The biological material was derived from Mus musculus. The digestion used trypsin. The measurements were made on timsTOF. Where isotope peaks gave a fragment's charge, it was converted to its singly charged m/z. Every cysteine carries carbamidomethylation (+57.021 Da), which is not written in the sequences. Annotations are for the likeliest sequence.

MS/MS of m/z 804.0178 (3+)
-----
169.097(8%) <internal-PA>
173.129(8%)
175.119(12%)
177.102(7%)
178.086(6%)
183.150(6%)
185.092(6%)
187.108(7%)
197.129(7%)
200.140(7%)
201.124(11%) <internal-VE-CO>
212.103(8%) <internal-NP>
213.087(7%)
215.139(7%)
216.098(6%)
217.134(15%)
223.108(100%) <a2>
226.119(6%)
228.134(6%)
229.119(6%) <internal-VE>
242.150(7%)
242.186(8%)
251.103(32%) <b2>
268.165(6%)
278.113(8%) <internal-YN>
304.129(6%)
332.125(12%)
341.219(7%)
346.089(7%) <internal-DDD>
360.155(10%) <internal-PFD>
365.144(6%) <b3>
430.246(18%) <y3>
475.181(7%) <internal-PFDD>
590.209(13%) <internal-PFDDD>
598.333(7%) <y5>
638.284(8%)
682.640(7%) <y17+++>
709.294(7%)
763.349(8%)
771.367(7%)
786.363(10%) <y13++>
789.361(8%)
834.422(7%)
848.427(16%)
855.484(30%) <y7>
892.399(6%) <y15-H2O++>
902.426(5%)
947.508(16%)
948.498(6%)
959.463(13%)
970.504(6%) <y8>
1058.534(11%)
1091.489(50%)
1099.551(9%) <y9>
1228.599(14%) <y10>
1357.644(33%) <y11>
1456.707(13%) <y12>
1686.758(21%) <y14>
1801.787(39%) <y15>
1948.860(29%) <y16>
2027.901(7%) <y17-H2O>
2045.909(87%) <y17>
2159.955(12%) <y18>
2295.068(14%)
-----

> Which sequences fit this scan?
1. SYNPFDDDVEEEDTRPAPWK - 0.99